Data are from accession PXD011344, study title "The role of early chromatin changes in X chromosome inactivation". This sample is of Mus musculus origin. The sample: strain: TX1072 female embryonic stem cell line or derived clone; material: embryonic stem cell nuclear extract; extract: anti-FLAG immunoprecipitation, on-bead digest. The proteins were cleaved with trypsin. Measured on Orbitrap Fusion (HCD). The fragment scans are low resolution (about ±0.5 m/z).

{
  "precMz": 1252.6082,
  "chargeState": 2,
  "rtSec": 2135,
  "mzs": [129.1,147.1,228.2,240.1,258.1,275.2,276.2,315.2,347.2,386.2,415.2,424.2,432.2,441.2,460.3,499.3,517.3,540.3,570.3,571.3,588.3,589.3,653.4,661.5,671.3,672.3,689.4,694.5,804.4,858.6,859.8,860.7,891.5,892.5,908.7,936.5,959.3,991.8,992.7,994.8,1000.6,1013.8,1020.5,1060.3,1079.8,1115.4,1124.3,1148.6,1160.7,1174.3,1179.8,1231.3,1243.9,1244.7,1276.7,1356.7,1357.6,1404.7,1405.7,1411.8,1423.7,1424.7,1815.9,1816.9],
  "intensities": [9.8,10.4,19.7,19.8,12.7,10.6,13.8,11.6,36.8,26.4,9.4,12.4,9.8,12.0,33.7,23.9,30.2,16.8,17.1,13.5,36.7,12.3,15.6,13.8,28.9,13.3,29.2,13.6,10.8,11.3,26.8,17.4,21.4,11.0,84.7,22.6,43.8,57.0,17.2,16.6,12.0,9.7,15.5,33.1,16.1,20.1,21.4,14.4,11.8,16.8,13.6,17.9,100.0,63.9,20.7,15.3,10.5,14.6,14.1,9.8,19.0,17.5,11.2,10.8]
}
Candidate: ASVQMATPGAWKQQESSEQLAEK
Probability correct: 0.99
Elemental formula: C106H170N30O38S; Theoretical neutral mass: 2503.2013 Da; Mass error: +0.2 ppm; Share of listed intensity explained: 62%; Bonds covered: 14 of 22; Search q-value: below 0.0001; Protein: Supervillin (Svil, Q8K4L3); Position in protein: 1030-1052; Precursor neutral mass: 2503.202 Da
Identified fragments:
| m/z | ion |
|---|---|
| 129.1 | y(1)-H2O |
| 147.1 | y(1) |
| 240.1 | b(3)-H2O |
| 258.1 | b(3) |
| 276.2 | y(2) |
| 347.2 | y(3) |
| 386.2 | b(4) |
| 460.3 | y(4) |
| 499.3 | b(5)-H2O |
| 517.3 | b(5) |
| 570.3 | b(6)-H2O or y(5)-H2O |
| 588.3 | b(6) or y(5) |
| 661.5 | a(7) |
| 671.3 | b(7)-H2O |
| 689.4 | b(7) |
| 804.4 | y(7) |
| 891.5 | y(8) |
| 892.5 | y(8) iso1 |
| 908.7 | y(16)²⁺ |
| 959.3 | y(17)²⁺ or b(18)²⁺ |
| 994.8 | y(18)²⁺ |
| 1020.5 | y(9) |
| 1060.3 | y(19)²⁺ |
| 1079.8 | b(20)²⁺ |
| 1124.3 | y(20)²⁺ |
| 1148.6 | y(10) |
| 1179.8 | b(22)²⁺ |
| 1243.9 | parent-H2O²⁺ |
| 1276.7 | y(11) |
| 1356.7 | b(13) |
| 1357.6 | b(13) iso1 |
| 1404.7 | y(12) |
| 1405.7 | y(12) iso1 |
| 1815.9 | y(16) |
| 1816.9 | y(16) iso1 |